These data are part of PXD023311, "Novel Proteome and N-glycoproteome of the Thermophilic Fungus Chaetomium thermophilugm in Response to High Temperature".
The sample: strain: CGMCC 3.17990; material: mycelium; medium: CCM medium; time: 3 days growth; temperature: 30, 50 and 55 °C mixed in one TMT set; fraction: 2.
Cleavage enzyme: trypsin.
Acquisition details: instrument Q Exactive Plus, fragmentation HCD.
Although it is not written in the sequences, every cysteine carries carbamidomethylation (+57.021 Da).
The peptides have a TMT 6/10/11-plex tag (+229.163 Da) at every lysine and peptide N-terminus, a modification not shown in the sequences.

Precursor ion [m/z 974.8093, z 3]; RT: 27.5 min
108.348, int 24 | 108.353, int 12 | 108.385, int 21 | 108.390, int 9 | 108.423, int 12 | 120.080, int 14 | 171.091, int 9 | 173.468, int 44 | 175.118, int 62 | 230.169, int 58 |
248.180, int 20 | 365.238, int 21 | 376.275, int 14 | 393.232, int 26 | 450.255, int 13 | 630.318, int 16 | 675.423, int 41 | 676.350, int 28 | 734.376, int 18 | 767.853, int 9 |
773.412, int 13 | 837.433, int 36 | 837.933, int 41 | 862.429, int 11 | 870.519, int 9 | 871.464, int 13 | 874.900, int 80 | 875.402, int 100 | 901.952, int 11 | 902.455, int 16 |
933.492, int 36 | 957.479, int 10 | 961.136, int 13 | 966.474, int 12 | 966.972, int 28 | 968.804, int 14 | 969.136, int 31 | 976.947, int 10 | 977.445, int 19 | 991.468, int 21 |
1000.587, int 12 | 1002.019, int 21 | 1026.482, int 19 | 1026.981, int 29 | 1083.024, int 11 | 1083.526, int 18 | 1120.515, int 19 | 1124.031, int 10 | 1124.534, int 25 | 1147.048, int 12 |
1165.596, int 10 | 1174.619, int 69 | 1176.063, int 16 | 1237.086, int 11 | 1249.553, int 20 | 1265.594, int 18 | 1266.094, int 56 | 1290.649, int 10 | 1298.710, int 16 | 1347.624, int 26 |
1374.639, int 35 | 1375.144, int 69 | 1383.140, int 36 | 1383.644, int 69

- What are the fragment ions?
  120.08 [imm. F], 175.12 [y1], 230.17 [tag ion], 365.24 [a1], 393.23 [b1], 450.26 [b2], 630.32 [y6], 676.35 [b4], 767.85 [b10 2+], 837.43 [y15 2+], 837.93 [y15 2+ isotope], 862.43 [b5], 871.46 [y8], 874.90 [b12 2+], 875.40 [b12 2+ isotope], 901.95 [y16 2+], 902.46 [y16 2+ isotope], 957.48 [y17-H2O 2+], 966.47 [y17 2+], 968.80 [p-H2O 3+], 969.14 [p-NH3 3+], 976.95 [b14 2+], 977.45 [b14 2+ isotope], 991.47 [b6], 1026.48 [b15 2+], 1026.98 [b15 2+ isotope], 1083.02 [b16 2+], 1083.53 [b16 2+ isotope], 1120.52 [b7], 1124.03 [y19 2+], 1124.53 [y19 2+ isotope], 1147.05 [b17 2+], 1174.62 [y11], 1237.09 [y21 2+], 1249.55 [b8], 1265.59 [y22 2+], 1374.64 [b22 2+], 1375.14 [b22 2+ isotope]

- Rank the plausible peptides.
  YGPEWEEEERVDGFVLQGPVSDR (confident)

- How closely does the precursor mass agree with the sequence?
  Calculation gives m/z 974.8084, hence an error of +0.9 ppm.

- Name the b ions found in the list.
  b1, b2, b4, b5, b6, b7, b8, b10, b12, b14, b15, b16, b17 and b22.